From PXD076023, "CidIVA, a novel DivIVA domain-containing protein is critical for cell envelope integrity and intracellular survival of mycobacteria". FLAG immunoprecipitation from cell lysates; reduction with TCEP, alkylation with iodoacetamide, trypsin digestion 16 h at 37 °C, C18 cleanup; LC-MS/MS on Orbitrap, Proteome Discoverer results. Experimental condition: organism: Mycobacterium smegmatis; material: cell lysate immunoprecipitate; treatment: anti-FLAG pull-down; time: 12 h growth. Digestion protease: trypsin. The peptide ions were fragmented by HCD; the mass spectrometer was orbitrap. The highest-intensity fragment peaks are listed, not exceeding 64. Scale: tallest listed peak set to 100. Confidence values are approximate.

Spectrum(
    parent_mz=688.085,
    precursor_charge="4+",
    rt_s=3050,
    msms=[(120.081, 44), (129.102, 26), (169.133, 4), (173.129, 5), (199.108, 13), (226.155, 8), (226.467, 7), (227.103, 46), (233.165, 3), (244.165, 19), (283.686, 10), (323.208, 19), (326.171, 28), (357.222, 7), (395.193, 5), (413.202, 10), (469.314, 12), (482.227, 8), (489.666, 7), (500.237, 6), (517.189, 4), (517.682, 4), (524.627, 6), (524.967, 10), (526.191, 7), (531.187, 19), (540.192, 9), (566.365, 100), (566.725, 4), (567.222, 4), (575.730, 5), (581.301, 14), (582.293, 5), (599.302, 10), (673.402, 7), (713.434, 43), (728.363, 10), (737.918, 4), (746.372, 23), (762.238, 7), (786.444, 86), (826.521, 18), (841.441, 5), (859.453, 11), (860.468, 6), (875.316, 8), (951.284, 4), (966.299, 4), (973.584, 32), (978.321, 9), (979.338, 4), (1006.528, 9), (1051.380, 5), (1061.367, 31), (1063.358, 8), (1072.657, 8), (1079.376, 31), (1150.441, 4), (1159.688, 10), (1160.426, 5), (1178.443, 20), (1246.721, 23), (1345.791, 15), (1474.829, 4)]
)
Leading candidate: PPC[Carbamidomethyl]PPC[Carbamidomethyl]PAPEFEGGPSVFLFPPKPK
Certainty: probable, 90%
Lower-ranked matches: -
Modified residues: carbamidomethylation on C3 and carbamidomethylation on C6
Chemical formula: C130H189N29O33S2
Calculated monoisotopic mass: 2748.3444 Da
Explained intensity: 38%
Backbone bonds with an ion: 8 of 24
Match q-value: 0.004
Order not shown by the fragments: P1-P15, P22-K23, P24-K25
Peak annotations:
ion	m/z
immonium F	120.081
y_1-H2O	129.102
y_2-H2O	226.155
y_2	244.165
y_5++	283.686
int PPK	323.208
y_6++	357.222
int PAPE	395.193
y_4	469.314
y_5	566.365
y_6	713.434
y_7	826.521
y_8	973.584
y_9	1072.657
y_10	1159.688